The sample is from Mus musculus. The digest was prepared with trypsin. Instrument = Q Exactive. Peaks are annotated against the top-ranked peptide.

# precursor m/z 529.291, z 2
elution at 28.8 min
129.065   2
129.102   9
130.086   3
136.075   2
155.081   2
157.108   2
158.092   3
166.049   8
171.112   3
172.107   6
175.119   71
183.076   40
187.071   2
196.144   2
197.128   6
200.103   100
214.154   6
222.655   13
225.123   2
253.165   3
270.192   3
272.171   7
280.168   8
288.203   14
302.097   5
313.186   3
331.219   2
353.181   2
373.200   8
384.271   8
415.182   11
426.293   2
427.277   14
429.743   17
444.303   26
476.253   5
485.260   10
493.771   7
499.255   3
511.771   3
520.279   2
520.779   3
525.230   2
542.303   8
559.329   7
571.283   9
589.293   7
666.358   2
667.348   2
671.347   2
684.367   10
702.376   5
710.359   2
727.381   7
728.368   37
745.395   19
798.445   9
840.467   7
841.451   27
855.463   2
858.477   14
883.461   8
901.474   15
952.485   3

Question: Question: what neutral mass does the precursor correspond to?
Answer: Using (m/z − 1.00728) × 2, the mass is 1056.567 Da.

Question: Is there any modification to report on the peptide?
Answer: No, there is none to report.

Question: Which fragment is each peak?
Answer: 157.108: y1-H2O, 158.092: y1-NH3, 171.112: internal LG, 172.107: a2, 175.119: y1, 183.076: b2-NH3, 187.071: internal GE, 200.103: b2, 270.192: internal IR, 280.168: y4++, 302.097: internal GED, 313.186: b3, 331.219: y2, 353.181: b4-NH3, 373.200: y6++, 415.182: internal LGED, 426.293: y3-H2O, 427.277: y3-NH3, 429.743: y7++, 444.303: y3, 485.260: y8-NH3++, 493.771: y8++, 499.255: b5, 520.779: precursor-NH3++, 542.303: y4-NH3, 559.329: y4, 671.347: y5-NH3, 727.381: y6-H2O, 728.368: y6-NH3, 745.395: y6, 840.467: y7-H2O, 841.451: y7-NH3, 855.463: a8, 858.477: y7, 883.461: b8

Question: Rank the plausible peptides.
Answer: AQLGEDIRR, almost certain

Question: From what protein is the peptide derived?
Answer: TFG protein (Tfg, Q9Z1A1), residues 15 to 23.